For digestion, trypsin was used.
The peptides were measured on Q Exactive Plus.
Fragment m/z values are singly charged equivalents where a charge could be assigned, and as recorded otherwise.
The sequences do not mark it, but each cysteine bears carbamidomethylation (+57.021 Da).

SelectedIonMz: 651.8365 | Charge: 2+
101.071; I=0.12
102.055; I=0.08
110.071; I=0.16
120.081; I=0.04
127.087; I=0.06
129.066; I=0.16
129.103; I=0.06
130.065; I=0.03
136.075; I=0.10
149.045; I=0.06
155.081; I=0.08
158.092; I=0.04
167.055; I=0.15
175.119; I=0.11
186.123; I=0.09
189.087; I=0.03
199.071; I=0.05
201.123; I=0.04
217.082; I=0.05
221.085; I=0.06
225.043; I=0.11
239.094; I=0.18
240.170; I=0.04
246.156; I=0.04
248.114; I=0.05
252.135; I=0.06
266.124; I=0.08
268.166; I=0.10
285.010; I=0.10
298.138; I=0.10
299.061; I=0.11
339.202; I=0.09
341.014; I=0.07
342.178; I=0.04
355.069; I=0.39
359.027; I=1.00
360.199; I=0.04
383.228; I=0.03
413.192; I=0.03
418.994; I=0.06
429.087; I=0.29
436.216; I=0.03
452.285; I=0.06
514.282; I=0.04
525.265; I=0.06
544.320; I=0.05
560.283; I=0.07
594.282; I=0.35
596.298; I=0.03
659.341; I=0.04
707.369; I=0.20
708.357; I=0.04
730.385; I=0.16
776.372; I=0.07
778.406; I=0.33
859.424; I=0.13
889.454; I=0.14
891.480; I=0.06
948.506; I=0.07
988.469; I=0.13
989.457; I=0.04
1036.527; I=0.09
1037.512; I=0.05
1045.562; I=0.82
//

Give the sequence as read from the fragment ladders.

The precursor m/z of 651.8365 at charge 2+ translates to a neutral mass of 1301.658 Da.

With water plus a proton (19.018) as the starting point, the y ladder from the C-terminus reads:
y1 175.119: +156.101 = R
y(n) 436.216: +261.097 = tentatively C(+57.02) + T, or F + N, or M(+15.99) + N, order unknown
y(n) 594.282: +158.066 = tentatively A + S, or G + T, order unknown
y(n) 707.369: +113.087 = L/I
y(n) 778.406: +71.037 = A
y(n) 891.480: +113.074 = L/I
y(n) 948.506: +57.026 = G
y(n) 1045.562: +97.056 = P
Gap between the last y ion and the whole peptide (MH+): 257.10 = tentatively A + W, or E + Q, order unknown

We read the b series from the N-terminus, starting from a proton (1.007):
b(n) 129.066: +128.059 = tentatively Q, or A + G, order unknown
b(n) 525.265: +396.199 = a gap of unknown composition
b(n) 596.298: +71.033 = A

From b 129.066, y 1045.562 and the neutral mass: 129.05 = E

Putting the steps together: <128.059>EPGLAL<158.066><261.097>R. This is not a full sequence. L is written for L/I.

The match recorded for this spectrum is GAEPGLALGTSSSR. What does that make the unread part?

128.059: GA, 128.059 by calculation
158.066: GT, 158.069 by calculation
261.097: SSS, 261.096 by calculation
The peptide's calculated mass is 1301.658 Da.

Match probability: 0.99
Assignments:
| m/z | ion |
|---|---|
| 175.119 | y1+ |
| 436.216 | y4+ |
| 594.282 | y6+ |
| 707.369 | y7+ |
| 778.406 | y8+ |
| 891.480 | y9+ |
| 948.506 | y10+ |
| 1045.562 | y11+ |
| 129.066 | b2+ |
| 525.265 | b6+ |
| 596.298 | b7+ |
| 158.092 | y1-NH3+ |
| 514.282 | y11-H2O++ |
| 101.071 | a2+ |
| 268.166 | int. PGL |
| 298.138 | int. AEP |
| 339.202 | int. PGLA |
| 452.285 | int. PGLAL |
| 102.055 | Imm-E |